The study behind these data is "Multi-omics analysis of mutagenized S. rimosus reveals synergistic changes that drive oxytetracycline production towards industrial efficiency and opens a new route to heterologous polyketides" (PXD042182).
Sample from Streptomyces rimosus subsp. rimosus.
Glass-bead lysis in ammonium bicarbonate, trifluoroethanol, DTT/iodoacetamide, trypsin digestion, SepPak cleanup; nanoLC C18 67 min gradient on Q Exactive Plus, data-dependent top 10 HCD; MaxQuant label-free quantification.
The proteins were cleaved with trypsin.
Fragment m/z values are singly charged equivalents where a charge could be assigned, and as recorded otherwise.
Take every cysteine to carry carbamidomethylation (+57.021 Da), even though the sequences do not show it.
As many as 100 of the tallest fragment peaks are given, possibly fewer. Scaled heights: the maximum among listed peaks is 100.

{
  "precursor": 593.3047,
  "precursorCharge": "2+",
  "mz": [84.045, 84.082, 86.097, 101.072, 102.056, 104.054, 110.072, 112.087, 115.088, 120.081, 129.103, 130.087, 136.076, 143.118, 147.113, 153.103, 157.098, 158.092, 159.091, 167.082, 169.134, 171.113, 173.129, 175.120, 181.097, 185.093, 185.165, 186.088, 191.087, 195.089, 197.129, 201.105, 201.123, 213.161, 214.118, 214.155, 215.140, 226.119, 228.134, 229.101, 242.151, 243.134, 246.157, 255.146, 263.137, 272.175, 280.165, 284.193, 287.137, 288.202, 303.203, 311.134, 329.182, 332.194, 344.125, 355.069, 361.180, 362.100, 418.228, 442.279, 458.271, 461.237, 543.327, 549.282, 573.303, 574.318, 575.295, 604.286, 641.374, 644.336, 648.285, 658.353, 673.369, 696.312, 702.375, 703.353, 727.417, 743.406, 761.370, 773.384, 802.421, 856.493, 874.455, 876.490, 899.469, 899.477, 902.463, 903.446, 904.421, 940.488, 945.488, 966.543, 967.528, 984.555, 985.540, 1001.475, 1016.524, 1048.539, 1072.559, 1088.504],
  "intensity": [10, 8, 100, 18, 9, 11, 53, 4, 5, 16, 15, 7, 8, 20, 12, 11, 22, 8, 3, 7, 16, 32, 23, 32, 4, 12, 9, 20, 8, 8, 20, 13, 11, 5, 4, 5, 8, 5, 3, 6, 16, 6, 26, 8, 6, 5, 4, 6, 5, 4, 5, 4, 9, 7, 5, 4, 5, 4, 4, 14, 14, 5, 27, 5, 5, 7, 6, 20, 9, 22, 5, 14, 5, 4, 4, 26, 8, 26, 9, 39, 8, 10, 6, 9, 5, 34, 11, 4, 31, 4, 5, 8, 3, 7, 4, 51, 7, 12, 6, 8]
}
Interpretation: ANTPVVGWDAR 0.99
PTMs: none; Mass error: +0.9 ppm; Bonds covered: 8 of 10; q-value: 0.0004; Protein's organism: Streptomyces rimosus; Observed mass: 1184.595 Da; Residues the ladder does not order: A1-N2, G7-W8
What each peak is: Imm-R-NH3 (112.09), a(2) (158.09), Imm-W (159.09), y(1) (175.12), b(2) (186.09), y(2) (246.16), b(3) (287.14), y(3) (361.18), y(5) (604.29), y(6) (703.35), y(7) (802.42), y(8) (899.48)